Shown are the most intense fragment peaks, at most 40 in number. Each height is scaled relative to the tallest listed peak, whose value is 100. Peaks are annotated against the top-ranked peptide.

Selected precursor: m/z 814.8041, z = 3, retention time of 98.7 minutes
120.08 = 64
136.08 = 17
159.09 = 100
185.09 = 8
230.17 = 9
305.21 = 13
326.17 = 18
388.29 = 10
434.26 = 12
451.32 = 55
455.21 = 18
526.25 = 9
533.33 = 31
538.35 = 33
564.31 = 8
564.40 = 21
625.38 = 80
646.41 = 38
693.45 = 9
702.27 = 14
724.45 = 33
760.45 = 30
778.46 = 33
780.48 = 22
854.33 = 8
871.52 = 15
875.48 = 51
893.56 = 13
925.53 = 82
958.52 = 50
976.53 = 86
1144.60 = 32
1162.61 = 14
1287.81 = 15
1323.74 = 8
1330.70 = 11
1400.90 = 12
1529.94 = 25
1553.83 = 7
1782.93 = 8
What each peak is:
451.32 → y1+ +K(tmtpro)
564.40 → y2+ +L
693.45 → y3+ +E
780.48 → y4+ +S
893.56 → y5+ +L
778.46 → b5+
925.53 → b6+ +F
760.45 → b5-H2O+
326.17 → int(PLD)
455.21 → int(PLDE)
526.25 → int(PLDEA)
120.08 → Imm-F
305.21 → tag ion
Interpretation: (tmtpro)-TVTTAFPLDEAVLSELK(tmtpro)
Match probability: 90%
Precursor mass error: -0.4 ppm
Explained intensity: 34%
Bonds covered: 7 of 16
Termini: one end was not made by the enzyme
Residues the ladder does not order: T1-A5, P7-V12

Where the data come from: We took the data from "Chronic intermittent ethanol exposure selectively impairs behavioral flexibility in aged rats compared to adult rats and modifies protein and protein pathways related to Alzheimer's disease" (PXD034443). Sample organism: Rattus norvegicus. Recorded for this sample: material: hippocampus; time: aged (70 weeks old at start); tmt mix: ethanol gavage and water gavage rats; fraction: 3. Proteins were subjected to digestion with trypsin. Source instrument: Q Exactive HF.